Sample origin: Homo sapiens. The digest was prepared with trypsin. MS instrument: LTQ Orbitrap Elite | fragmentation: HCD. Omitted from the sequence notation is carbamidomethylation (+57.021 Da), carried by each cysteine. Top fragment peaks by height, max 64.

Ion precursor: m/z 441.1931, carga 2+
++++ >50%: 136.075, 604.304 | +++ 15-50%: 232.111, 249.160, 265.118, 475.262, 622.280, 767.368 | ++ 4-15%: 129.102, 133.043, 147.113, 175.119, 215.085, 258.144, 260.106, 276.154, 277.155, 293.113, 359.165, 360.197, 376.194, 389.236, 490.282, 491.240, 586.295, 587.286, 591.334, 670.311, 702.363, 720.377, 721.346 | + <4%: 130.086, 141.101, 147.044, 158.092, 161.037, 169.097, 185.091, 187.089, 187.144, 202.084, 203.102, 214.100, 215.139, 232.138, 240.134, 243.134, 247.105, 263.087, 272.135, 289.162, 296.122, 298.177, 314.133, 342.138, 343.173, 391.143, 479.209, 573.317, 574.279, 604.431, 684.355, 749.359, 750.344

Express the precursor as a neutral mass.
Computed: 880.372 Da. Method: (m/z − 1.00728) × 2.

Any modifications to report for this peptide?
Modifications to report: none.

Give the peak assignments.
y1+ +R (175.119), y2+ +G (232.138), y3+ +Q (360.197), y4+ +M (491.240), y5+ +M (622.280), y6+ +V (721.346), b2+ +CV (260.106), b3+ +M (391.143), y1-NH3+ (158.092), y3-NH3+ (343.173), a1+ (133.043), a2+ (232.111)

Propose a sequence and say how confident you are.
CVMMQGR
Estimated confidence: 0.99

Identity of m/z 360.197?
m/z 360.197 is due to y3+, that is, the last 3 residues (QGR), charge 1+.

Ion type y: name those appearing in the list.
y1, y2, y3, y4, y5 and y6.

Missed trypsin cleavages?
It has none.

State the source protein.
Purine nucleoside phosphorylase (PNP, P00491), residues 78 to 84.